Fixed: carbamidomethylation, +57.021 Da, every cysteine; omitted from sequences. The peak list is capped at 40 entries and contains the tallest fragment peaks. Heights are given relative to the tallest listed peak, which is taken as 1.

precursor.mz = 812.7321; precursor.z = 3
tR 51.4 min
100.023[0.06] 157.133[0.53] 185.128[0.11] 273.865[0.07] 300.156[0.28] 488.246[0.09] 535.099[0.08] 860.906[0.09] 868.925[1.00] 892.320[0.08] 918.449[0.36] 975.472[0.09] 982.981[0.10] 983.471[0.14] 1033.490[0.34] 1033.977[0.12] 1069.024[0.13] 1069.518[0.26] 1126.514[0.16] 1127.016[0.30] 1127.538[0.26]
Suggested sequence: ALDATEVPFSITTDNLQCRER (prob. 0.90)
Modified residues: only the fixed ones
Monoisotopic mass: 2435.1751 Da
Precursor error: -0.3 ppm
Share of listed intensity explained: 81%
Backbone bonds with an ion: 7 of 20
Measured neutral mass: 2435.174 Da
Order taken from the database: A1-L2, P8-D14, N15-R21
Matched peaks:
100.023[0.06](unknown) 157.133[0.53](a2) 185.128[0.11](b2) 273.865[0.07](unknown) 300.156[0.28](b3) 488.246[0.09](y7(2+)) 535.099[0.08](unknown) 860.906[0.09](unknown) 868.925[1.00](y14(2+)) 892.320[0.08](unknown) 918.449[0.36](y15(2+)) 975.472[0.09](y7) 982.981[0.10](y16(2+)) 983.471[0.14](unknown) 1033.490[0.34](y17(2+)) 1033.977[0.12](unknown) 1069.024[0.13](y18(2+)) 1069.518[0.26](y18(2+)+i) 1126.514[0.16](y19(2+)) 1127.016[0.30](y19(2+)+i) 1127.538[0.26](unknown)

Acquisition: The sample originates from Homo sapiens. Conditions of this sample: material: ejaculated spermatozoa. Enzymatic digestion was performed using trypsin. Method used for fragmentation: HCD.